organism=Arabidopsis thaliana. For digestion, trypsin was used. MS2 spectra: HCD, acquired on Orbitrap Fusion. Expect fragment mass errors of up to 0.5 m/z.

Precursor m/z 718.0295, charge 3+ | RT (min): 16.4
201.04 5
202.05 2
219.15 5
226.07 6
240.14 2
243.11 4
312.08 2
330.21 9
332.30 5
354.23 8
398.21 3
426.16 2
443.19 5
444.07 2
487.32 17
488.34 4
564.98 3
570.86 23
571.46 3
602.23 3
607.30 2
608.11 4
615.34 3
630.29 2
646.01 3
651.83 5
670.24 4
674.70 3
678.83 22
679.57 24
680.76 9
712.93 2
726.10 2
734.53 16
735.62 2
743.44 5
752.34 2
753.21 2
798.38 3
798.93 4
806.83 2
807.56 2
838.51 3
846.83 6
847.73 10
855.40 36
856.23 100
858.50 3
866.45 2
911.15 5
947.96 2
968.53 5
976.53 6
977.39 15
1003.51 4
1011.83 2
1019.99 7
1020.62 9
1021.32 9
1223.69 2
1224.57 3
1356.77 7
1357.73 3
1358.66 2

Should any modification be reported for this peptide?
No.

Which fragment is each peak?
b2 201.04 | b5 443.19 | b5+i 444.07 | y4 487.32 | y4+i 488.34 | y14(3+) 570.86 | y5 615.34 | y11(2+) 678.83 | y6 752.34 | y13(2+) 806.83 | y14(2+) 855.40 | y7 866.45 | y16(2+) 947.96 | y17(2+) 976.53 | y18(2+) 1019.99 | b10 1021.32 | y11 1356.77 | y11+i 1357.73

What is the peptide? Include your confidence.
ISGGQPQQPQQHNHKPSQR 0.99

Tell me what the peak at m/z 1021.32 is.
m/z 1021.32 = b10; the first 10 residues (ISGGQPQQPQ), charge 1+.

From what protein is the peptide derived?
Trihelix transcription factor GT-2 (GT-2, Q39117), residues 337 to 355; the same sequence is also encoded elsewhere (other genes: 1).